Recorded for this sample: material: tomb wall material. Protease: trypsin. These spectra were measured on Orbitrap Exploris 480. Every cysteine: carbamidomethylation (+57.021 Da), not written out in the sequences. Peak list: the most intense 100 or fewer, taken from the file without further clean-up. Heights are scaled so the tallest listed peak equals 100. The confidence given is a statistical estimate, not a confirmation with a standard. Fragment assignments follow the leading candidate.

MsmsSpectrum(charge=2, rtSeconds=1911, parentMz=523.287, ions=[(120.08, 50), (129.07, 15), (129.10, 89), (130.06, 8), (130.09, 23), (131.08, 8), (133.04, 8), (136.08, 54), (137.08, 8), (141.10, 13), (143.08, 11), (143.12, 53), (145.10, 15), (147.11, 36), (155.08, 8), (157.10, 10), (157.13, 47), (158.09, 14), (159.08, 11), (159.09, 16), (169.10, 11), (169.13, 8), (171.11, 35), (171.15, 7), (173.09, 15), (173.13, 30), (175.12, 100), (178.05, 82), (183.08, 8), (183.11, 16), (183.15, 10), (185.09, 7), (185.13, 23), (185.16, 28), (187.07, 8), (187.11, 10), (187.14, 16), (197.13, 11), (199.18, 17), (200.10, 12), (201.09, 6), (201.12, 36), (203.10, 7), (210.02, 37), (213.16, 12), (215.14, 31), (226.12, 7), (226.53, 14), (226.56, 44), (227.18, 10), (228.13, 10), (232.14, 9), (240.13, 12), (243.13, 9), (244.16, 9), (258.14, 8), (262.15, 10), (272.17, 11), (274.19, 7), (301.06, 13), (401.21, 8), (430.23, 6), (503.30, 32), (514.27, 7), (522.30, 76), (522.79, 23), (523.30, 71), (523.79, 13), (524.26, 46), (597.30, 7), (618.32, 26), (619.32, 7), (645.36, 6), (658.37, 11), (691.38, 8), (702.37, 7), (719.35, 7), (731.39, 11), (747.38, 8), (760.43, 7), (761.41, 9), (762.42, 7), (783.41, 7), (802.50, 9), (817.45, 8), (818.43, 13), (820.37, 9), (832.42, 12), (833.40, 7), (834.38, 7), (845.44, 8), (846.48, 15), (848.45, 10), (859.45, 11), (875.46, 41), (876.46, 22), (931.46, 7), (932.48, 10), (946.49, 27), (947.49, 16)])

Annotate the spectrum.
175.12: y1; 143.12: a2; 875.46: y9; 171.11: b2; 503.30: y5; 946.49: y10; 618.32: y6; 876.46: y9 isotope; 947.49: y10 isotope; 158.09: y1-NH3; 818.43: y8; 240.13: int(GSL-H2O); 731.39: y7; 228.13: b3; 262.15: y2; 401.21: y8-NH3++; 258.14: int(GSL); 619.32: y6 isotope; 514.27: parent-H2O++

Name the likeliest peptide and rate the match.
1) VAGSLDAGLSR | high, 99%

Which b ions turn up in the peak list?
b2 and b3.

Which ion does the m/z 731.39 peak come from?
You are looking at y7 at m/z 731.39, which corresponds to the last 7 residues (LDAGLSR), charge 1+.